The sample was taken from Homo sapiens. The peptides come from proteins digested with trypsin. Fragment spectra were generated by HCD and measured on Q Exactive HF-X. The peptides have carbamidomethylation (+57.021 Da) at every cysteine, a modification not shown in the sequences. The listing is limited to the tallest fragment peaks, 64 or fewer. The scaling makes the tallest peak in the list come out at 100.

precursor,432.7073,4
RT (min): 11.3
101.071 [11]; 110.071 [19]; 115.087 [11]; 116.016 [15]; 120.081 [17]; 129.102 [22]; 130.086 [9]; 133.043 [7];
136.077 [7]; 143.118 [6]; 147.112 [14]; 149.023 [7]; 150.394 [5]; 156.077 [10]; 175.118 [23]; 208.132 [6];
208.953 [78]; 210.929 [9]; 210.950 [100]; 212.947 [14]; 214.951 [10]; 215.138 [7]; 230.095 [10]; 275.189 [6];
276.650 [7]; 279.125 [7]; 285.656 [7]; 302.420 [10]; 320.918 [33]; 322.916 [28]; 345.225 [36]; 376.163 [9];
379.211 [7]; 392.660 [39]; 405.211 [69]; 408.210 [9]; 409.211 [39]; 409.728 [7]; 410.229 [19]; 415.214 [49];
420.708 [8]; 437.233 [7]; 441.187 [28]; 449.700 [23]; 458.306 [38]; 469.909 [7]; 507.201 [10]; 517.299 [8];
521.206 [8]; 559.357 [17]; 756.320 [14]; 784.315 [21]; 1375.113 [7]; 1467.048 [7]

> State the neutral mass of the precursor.
Subtract 1.00728 from the m/z and multiply the result by 4: 1726.800 Da.

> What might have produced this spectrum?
{"RNHSCEPCQTLAVR": 0.99}

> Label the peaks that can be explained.
immonium Q	101.071
immonium H	110.071
immonium C(cam)	133.043
y1+	175.118
y3+	345.225
b6++	392.660
b3+	408.210
y7-H2O++	415.214
b7++	441.187
y4+	458.306
b8++	521.206
y5+	559.357
a6+	756.320
b6+	784.315

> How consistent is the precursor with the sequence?
From the calculated m/z, 432.7071, an error of +0.5 ppm follows.

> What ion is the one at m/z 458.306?
The peak at m/z 458.306 is the ion y4+, which here means the last 4 residues (LAVR), charge 1+.